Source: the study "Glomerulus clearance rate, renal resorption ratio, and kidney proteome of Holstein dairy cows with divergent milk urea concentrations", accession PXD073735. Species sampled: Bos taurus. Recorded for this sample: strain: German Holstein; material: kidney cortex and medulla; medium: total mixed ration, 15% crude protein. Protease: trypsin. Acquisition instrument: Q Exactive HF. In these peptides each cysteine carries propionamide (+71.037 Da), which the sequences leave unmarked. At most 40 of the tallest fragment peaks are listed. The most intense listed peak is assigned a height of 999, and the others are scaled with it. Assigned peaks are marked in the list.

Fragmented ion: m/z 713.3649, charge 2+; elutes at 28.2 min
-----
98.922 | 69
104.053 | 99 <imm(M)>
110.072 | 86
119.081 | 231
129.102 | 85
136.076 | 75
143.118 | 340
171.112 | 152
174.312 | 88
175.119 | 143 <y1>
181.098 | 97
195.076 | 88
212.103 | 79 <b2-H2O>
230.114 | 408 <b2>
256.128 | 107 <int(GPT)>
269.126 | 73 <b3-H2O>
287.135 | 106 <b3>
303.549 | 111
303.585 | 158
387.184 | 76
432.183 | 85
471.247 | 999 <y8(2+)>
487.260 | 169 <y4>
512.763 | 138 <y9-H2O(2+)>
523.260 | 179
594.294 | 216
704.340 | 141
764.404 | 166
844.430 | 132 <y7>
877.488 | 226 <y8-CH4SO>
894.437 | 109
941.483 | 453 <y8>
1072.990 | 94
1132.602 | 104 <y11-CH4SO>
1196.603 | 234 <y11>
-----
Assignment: TQGPTPPIM[+15.9949]PQSR
Conf.: confident
Molecular formula: C60H100N18O20S | Monoisotopic mass: 1424.7082 Da | Precursor error: +4.9 ppm | Matched intensity: 57% | Bond coverage: 6 of 12 | Species: Bos taurus